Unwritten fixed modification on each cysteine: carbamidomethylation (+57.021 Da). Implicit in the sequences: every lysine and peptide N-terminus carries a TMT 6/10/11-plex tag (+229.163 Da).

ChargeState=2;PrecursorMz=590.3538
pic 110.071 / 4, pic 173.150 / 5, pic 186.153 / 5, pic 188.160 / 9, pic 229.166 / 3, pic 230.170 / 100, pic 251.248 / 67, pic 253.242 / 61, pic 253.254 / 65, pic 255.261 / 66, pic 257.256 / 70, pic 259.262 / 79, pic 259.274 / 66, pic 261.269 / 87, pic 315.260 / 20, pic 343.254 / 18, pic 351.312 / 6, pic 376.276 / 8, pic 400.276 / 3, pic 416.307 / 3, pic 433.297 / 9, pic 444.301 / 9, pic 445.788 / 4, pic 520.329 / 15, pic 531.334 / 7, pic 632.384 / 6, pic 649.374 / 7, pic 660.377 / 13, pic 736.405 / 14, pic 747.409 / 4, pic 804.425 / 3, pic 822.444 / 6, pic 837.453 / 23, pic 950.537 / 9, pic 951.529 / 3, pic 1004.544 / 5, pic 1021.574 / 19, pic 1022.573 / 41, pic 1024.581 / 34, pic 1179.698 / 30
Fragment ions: 376.28: y1+ | 433.30: y2+ | 520.33: y3+ | 649.37: y4+ | 736.41: y5+ | 837.45: y6+ | 343.25: b1+ | 444.30: b2+ | 531.33: b3+ | 660.38: b4+ | 747.41: b5+ | 804.43: b6+ | 315.26: a1+ | 416.31: a2+ | 632.38: a4+ | 1179.70: prec+ | 230.17: cleaved tag
Candidates: {"LTSESGK": "very strong"}
Modifications: only the fixed ones
Elemental formula: C45[13C]8H92N10[15N]2O17
Theoretical neutral mass: 1178.6912 Da
Error: +1.5 ppm
Explained intensity: 29%
Stretches of unproven order: none

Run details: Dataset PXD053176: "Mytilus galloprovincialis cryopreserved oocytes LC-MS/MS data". The sample derives from Mytilus galloprovincialis. Conditions of this sample: material: oocytes; multiplexed conditions: seawater control, DMSO 1.5 M, ethylene glycol 1.5 M, each cryoprotectant with flash freezing or monitored slow freezing; fraction: 4. Proteins were subjected to digestion with trypsin. The instrument used was LTQ Orbitrap Elite.